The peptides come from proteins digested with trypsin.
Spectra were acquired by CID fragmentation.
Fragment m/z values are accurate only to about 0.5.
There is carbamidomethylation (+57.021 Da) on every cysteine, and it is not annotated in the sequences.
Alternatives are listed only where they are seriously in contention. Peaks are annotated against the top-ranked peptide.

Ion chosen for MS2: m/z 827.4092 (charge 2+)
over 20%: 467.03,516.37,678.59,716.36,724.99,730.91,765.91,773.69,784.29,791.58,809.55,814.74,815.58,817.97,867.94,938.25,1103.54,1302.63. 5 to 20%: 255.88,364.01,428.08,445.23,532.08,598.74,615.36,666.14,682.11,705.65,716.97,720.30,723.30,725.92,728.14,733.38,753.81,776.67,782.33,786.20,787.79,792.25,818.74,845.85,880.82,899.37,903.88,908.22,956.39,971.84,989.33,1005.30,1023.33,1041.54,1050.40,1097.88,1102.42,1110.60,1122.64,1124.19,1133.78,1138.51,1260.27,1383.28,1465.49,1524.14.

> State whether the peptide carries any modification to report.
Nope.

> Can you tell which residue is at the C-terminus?
That is arginine (R).

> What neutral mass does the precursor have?
Neutral mass: 1652.804 Da; formula: (m/z − 1.00728) × 2.

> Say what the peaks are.
716.36 is y6 | 938.25 is b8 | 516.37 is y4 | 1302.63 is y11 | 467.03 is b4 | 753.81 is y13^2+ | 615.36 is y5 | 1138.51 is b10 | 1041.54 is y9-17

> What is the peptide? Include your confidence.
FGFDEDNITVLLDR
Probability: 0.99
Could also be: none

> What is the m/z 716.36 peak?
m/z 716.36, ion y6, the last 6 residues (TVLLDR), charge 1+.